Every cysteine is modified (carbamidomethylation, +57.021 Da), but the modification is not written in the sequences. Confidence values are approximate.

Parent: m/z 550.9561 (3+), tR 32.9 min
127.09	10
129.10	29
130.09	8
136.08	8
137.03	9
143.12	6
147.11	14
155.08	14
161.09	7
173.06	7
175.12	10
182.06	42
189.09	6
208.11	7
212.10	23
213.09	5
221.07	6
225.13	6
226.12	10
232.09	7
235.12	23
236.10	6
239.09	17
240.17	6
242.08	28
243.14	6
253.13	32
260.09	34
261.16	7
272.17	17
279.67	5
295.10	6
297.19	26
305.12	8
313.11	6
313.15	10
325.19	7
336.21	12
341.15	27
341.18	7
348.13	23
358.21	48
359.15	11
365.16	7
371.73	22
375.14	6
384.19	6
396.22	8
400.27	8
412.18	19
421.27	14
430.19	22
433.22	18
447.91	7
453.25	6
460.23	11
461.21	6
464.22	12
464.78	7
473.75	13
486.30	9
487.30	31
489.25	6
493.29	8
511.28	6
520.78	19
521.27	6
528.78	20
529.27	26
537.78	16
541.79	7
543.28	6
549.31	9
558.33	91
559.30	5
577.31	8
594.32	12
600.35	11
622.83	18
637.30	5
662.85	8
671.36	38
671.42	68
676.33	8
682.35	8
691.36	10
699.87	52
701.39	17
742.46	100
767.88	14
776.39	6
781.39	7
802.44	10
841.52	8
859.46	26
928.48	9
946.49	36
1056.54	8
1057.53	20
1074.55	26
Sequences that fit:
- VH(ox)GPGIQSGTTNKPNK, 90%
Protein: Filamin-A (FLNA, P21333) | Precursor neutral mass: 1649.846 Da | Residues the ladder does not order: none
Marked peaks:
699.87	y14++
358.21	y3+
671.36	y13++
946.49	y9+
253.13	b2+
129.10	y1-H2O+
529.27	y10-NH3++
1074.55	y10+
859.46	y8+
235.12	b2-H2O+
212.10	int(GPG)
528.78	y10-H2O++
1057.53	y10-NH3+
622.83	y12++
701.39	y6+
537.78	y10++
767.88	y15-NH3++
147.11	y1+
473.75	y9++
594.32	y11++
464.22	b5+
600.35	y5+
802.44	y7+
691.36	y14-NH3++
928.48	y9-H2O+
486.30	y4+
549.31	a6+
662.85	y13-NH3++
130.09	y1-NH3+
396.22	int(PGIQ)
577.31	b6+
1056.54	y10-H2O+
447.91	y13+++
341.18	y3-NH3+
365.16	int(H(ox)GPG)
325.19	int(GPGI)
261.16	y2+
243.14	y2-H2O+
225.13	a2+
776.39	y15++
559.30	b6-H2O+

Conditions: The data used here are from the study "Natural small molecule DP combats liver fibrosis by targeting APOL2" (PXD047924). The sample comes from Homo sapiens. Experimental condition: strain: LX-2; material: hepatic stellate cells (live-cell labeling); comparison: 20 µM DP-PT probe versus 20 µM DP-PT probe plus 100 µM DP. Protease for the digest: trypsin. Fragmentation: HCD; instrument: Q Exactive.